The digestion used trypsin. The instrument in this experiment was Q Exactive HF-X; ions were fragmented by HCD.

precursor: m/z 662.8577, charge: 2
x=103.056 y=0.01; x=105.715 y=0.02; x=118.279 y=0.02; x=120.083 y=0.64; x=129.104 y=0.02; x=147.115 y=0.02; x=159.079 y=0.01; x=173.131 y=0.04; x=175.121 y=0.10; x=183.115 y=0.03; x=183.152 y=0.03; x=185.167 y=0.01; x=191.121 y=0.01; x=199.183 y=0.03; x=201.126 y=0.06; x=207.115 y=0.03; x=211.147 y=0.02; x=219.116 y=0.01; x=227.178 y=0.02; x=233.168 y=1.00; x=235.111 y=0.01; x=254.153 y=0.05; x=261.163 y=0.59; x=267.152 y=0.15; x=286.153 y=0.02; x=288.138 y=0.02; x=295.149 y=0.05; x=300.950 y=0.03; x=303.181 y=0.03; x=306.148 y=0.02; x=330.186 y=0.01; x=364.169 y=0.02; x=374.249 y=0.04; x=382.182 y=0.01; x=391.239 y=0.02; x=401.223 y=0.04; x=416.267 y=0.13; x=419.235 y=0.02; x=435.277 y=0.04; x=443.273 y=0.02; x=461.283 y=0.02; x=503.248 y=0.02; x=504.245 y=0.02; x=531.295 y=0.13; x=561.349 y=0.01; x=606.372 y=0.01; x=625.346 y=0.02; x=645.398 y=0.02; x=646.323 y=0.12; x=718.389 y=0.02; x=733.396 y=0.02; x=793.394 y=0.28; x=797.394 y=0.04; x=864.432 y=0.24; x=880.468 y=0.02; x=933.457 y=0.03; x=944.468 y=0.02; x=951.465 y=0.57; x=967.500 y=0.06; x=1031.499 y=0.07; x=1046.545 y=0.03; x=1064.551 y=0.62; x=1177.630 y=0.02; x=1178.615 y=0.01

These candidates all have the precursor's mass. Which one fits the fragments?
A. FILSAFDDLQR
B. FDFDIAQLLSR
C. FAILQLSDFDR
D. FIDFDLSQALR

A
b and y ions matched to peaks: 13 for A, 2 for B, 3 for C and 4 for D.

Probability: 0.99
Assigned peaks: 120.083 imm. F, 159.079 internal-SA, 173.131 internal-LS-28, 175.121 y1, 183.115 internal-LS-18, 191.121 internal-AF-28, 199.183 internal-IL-28, 201.126 internal-LS, 219.116 internal-AF, 227.178 internal-IL, 233.168 a2, 261.163 b2, 286.153 y2-17, 288.138 internal-SAF-18, 303.181 y2, 306.148 internal-SAF, 374.249 b3, 416.267 y3, 419.235 internal-LSAF, 443.273 b4-18, 461.283 b4, 531.295 y4, 646.323 y5, 793.394 y6, 864.432 y7, 933.457 y8-18, 951.465 y8, 1046.545 y9-18, 1064.551 y9, 1177.630 y10
Looks chimeric with: FFSFGDAM[Oxidation]FIK (2+), giving 147.115 y1, 295.149 b2, 382.182 b3, 625.346 y5, 797.394 y7, 944.468 y8, 1031.499 y9